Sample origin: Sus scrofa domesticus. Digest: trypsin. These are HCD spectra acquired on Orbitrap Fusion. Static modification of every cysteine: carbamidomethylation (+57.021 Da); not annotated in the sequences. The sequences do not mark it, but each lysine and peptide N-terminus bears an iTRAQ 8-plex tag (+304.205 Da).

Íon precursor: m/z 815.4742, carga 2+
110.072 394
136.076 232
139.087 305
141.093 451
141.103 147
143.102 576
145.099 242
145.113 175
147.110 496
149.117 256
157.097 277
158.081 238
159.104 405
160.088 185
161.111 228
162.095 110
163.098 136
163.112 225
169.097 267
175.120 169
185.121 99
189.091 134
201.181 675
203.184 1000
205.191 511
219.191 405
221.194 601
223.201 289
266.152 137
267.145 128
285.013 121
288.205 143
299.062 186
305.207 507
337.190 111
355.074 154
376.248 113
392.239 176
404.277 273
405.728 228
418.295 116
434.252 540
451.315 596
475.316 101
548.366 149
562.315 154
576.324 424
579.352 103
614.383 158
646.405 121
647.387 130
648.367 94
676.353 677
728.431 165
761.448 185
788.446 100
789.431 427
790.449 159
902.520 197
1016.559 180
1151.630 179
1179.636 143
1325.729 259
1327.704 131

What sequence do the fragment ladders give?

The uncharged mass of the precursor at m/z 815.4742 (2+) is 1628.934 Da.

The y ions, taken from the C-terminus, build up from water plus a proton (19.018):
y1 451.315: +432.297 = K(+304.21)
y2 614.383: +163.068 = Y
y3 728.431: +114.048 = N
MH+ minus the last y ion: 901.51 = a gap of unknown composition

The b-ion series, read from the N-terminus, with a start of 1.007 (one proton):
b1 434.252: +433.245 = E with the terminal +304.21
b2 562.315: +128.063 = Q
b3 676.353: +114.038 = N
b4 789.431: +113.078 = L/I
b5 902.520: +113.089 = L/I
b6 1016.559: +114.039 = N
b7 1179.636: +163.077 = Y
Whole peptide (MH+, less water) minus the last b ion: 432.29 = K(+304.21)

The peptide assignment is EQNIINYK, for which the calculated mass is 1628.935 Da. The mass differences alone cannot distinguish L from I.

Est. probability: 99%
Matched peaks:
136.076  immonium Y
434.252  b(1)
451.315  y(1)
562.315  b(2)
614.383  y(2)
648.367  a(3)
676.353  b(3)
728.431  y(3)
789.431  b(4)
902.520  b(5)
1016.559  b(6)
1151.630  a(7)
1179.636  b(7)